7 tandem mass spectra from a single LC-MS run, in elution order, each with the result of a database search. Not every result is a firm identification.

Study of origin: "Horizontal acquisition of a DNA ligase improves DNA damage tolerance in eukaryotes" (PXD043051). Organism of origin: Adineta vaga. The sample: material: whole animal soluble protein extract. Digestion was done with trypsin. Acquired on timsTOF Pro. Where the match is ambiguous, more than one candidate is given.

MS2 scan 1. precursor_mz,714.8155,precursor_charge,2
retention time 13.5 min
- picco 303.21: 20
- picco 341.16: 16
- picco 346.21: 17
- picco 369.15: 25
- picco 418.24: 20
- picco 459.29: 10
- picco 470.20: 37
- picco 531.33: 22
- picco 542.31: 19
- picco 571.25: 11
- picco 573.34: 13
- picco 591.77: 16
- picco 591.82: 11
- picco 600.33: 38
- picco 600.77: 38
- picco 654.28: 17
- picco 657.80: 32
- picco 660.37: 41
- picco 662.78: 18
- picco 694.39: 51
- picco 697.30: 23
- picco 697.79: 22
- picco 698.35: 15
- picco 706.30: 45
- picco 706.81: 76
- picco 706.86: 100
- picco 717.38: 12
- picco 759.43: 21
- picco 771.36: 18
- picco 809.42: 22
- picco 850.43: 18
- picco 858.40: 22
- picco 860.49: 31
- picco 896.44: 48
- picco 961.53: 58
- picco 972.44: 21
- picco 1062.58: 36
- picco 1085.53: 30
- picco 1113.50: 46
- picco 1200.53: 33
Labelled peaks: 303.21 is y2 | 418.24 is y3 | 531.33 is y4 | 694.39 is y5 | 809.42 is y6 | 896.44 is y7 | 1113.50 is y9 | 1200.53 is y10 | 600.77 is y10 2+ | 657.80 is y11 2+ | 591.77 is y10-H2O 2+ | 706.30 is p-NH3 2+ | 706.81 is p-NH3 2+ 13C
Suggested sequence: NNSGC[+57.0215]SDYLDKR, 0.99
Mods: carbamidomethylation on C5; Monoisotopic mass: 1427.6099 Da; Explained intensity: 40%; Order not shown by the fragments: G4-C5, K11-R12

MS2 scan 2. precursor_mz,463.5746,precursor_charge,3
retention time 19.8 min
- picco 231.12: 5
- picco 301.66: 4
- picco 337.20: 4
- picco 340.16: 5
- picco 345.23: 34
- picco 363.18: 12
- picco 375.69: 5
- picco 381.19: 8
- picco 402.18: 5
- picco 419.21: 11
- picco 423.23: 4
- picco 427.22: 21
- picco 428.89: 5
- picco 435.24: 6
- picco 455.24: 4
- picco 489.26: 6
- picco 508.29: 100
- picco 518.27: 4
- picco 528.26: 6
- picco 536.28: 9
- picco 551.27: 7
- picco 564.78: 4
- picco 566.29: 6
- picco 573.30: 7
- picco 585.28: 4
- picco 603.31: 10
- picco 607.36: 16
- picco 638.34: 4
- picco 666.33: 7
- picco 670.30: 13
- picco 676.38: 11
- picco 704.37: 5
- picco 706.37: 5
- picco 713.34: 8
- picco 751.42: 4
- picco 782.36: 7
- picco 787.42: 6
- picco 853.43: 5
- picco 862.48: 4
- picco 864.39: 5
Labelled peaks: 345.23 is y3 | 508.29 is y4 | 607.36 is y5 | 676.38 is y6 | 573.30 is y10 2+ | 381.19 is b3 | 528.26 is b4 | 585.28 is b5 | 713.34 is b6 | 782.36 is b7 | 787.42 is y7-NH3 | 363.18 is b3-H2O | 864.39 is b8-NH3 | 402.18 is int. FGQS[-18.0106]
Suggested sequence: DKHFGQS[-18.0106]VYAVR, 0.90
Mods: dehydration on S7; Monoisotopic mass: 1387.6997 Da; Explained intensity: 58%; Protein: Cathepsin B-like cysteine proteinase (XAT740_LOCUS61079, A0A816H2B5); Order not shown by the fragments: D1-K2, A10-R12

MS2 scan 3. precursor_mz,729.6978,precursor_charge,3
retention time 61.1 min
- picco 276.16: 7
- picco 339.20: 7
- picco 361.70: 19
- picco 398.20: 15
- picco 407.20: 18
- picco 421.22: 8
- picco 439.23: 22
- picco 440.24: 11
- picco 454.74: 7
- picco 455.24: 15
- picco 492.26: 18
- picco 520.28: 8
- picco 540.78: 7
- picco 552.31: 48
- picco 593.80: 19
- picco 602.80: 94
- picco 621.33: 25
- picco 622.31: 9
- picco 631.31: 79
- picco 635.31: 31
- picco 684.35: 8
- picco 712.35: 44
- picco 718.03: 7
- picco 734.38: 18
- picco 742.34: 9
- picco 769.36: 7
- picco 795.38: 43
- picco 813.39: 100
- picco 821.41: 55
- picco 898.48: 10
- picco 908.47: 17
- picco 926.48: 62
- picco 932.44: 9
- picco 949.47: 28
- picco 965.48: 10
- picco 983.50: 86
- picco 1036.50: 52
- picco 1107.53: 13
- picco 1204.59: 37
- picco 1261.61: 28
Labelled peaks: 276.16 is y2 | 520.28 is y4 | 635.31 is y5 | 734.38 is y6 | 821.41 is y7 | 949.47 is y8 | 1036.50 is y9 | 1107.53 is y10 | 1204.59 is y11 | 602.80 is y11 2+ | 1261.61 is y12 | 631.31 is y12 2+ | 439.23 is b4 | 552.31 is b5 | 712.35 is b6 | 813.39 is b7 | 407.20 is b7 2+ | 926.48 is b8 | 983.50 is b9 | 492.26 is b9 2+ | 540.78 is b10 2+ | 932.44 is y8-NH3 | 593.80 is y11-H2O 2+ | 622.31 is y12-H2O 2+ | 421.22 is b4-H2O | 795.38 is b7-H2O | 398.20 is b7-H2O 2+ | 908.47 is b8-H2O | 965.48 is b9-H2O | 684.35 is a6 | 898.48 is a8
Suggested sequence: HTSIIC[+57.0215]TLGPASQSVDMLT[+27.9949]K, 0.90
Mods: carbamidomethylation on C6 and formylation on T19; Monoisotopic mass: 2186.0711 Da; Explained intensity: 90%; Order not shown by the fragments: H1-I4, M17-L18, T19-K20

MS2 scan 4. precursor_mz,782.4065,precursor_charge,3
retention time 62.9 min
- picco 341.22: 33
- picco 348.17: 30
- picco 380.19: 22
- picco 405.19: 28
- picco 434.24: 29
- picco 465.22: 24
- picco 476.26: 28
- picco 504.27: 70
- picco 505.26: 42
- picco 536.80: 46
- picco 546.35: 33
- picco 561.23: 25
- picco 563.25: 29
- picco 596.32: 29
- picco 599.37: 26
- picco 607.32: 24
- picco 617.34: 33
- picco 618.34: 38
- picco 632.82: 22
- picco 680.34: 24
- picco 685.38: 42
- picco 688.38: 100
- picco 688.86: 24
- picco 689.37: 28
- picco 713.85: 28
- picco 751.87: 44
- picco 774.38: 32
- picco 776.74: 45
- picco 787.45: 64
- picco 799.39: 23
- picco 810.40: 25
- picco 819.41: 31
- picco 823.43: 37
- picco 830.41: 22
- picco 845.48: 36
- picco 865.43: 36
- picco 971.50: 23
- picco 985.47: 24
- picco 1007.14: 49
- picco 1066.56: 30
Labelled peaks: 823.43 is y6 | 476.26 is y7 2+ | 348.17 is b3 | 405.19 is b4 | 617.34 is b6 | 688.38 is b7 | 787.45 is b8 | 504.27 is b10 2+ | 632.82 is y11-NH3 2+ | 810.40 is b17-H2O 2+ | 341.22 is int. GVLA
Suggested sequence: LD[-18.0106]HGVLAVGYGADSGKDYWLVK, 0.40

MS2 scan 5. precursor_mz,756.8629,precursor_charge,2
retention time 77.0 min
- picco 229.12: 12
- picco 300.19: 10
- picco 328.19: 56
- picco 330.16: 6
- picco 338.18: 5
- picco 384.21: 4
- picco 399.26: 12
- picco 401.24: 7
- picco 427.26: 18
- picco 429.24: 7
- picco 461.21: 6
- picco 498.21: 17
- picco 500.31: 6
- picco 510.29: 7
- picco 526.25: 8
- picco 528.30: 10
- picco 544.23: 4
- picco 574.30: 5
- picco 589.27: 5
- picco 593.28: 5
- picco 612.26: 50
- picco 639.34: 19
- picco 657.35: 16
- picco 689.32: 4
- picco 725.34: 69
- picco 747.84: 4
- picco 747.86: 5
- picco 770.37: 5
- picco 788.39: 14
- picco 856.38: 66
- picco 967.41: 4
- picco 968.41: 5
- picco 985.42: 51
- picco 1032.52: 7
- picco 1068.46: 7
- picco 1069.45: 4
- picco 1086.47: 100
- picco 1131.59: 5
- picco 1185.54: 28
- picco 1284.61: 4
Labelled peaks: 338.18 is y2 | 498.21 is y3 | 612.26 is y4 | 725.34 is y5 | 856.38 is y6 | 985.42 is y7 | 1086.47 is y8 | 1185.54 is y9 | 593.28 is y9 2+ | 1284.61 is y10 | 229.12 is b2 | 328.19 is b3 | 427.26 is b4 | 528.30 is b5 | 657.35 is b6 | 788.39 is b7 | 967.41 is y7-H2O | 968.41 is y7-NH3 | 1068.46 is y8-H2O | 1069.45 is y8-NH3 | 510.29 is b5-H2O | 639.34 is b6-H2O | 770.37 is b7-H2O | 300.19 is a3 | 399.26 is a4 | 500.31 is a5 | 747.86 is p-H2O 2+ | 330.16 is int. VTE | 461.21 is int. VTEM
Suggested sequence: LDVVTEMLNC[+57.0215]YR, 0.75

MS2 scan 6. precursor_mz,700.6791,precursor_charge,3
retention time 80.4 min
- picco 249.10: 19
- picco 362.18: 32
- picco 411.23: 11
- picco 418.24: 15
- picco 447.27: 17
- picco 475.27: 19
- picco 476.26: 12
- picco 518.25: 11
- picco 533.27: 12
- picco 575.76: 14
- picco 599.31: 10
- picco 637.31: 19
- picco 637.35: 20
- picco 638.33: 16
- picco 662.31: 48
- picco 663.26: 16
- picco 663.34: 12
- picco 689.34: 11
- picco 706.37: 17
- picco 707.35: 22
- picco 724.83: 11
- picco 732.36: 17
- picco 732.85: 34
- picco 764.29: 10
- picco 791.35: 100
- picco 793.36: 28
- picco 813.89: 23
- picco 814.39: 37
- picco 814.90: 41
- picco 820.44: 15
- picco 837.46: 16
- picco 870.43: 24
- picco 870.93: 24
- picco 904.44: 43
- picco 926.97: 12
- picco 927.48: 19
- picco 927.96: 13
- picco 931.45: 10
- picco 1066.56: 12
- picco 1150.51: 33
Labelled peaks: no ion series assigned
Suggested sequence: unidentified

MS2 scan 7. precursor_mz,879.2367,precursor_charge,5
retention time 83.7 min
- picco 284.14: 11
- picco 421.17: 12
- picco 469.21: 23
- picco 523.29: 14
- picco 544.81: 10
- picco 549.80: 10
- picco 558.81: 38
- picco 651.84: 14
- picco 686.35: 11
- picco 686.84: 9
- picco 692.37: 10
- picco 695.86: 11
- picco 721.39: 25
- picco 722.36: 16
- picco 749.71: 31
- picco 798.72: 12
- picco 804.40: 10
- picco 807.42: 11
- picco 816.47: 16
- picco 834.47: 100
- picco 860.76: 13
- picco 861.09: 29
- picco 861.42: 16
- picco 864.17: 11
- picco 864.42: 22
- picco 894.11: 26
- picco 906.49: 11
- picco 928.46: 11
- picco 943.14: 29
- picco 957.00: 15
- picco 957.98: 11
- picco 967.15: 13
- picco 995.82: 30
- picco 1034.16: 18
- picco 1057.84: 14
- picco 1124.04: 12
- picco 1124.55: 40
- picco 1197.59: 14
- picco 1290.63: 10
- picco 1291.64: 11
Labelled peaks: no ion series assigned
Suggested sequence: unknown